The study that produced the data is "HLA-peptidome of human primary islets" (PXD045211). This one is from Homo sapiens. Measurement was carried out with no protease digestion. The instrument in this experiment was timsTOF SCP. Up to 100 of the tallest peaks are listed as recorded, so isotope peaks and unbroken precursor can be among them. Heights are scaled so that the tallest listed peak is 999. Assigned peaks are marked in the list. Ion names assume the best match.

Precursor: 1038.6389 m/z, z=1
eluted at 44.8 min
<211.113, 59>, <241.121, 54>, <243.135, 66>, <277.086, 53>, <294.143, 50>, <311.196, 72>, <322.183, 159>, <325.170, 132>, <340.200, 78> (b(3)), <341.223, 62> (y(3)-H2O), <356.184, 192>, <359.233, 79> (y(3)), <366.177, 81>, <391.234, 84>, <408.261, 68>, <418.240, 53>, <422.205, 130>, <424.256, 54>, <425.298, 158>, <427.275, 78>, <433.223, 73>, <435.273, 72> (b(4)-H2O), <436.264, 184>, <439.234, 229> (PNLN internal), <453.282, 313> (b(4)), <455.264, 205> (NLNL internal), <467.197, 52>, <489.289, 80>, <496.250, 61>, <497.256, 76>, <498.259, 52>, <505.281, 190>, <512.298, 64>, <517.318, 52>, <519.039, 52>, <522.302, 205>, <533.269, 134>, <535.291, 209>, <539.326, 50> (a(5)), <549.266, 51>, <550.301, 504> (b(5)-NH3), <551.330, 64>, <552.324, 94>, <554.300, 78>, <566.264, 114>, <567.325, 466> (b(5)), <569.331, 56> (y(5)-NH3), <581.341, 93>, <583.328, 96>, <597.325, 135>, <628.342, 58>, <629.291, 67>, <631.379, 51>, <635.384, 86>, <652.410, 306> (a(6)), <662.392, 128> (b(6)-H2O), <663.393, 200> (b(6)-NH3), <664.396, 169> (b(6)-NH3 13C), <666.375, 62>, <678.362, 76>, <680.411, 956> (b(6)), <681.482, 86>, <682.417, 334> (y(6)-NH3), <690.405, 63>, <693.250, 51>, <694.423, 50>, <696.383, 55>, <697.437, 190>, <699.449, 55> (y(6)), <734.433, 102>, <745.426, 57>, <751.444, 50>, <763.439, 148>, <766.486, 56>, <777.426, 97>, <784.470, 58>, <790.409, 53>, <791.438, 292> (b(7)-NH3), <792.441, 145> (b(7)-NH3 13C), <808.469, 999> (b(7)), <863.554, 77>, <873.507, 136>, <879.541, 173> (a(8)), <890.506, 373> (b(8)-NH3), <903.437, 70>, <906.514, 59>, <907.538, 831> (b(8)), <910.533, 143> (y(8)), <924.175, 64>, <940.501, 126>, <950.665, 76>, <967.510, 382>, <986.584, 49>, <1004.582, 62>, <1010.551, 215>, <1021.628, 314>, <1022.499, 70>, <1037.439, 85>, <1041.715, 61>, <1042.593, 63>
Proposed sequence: KPNLNLQVL 0.99
Chemical formula: C47H83N13O13; Monoisotopic mass: 1037.6233 Da; Precursor error: +8.0 ppm; Share of listed intensity explained: 50%; Bonds covered: 7 of 8; Protein match: UDP-glucose 6-dehydrogenase (UGDH, O60701); Residues: 149-157; Organism: Homo sapiens; Neutral mass: 1037.632 Da; Order not shown by the fragments: P2-N3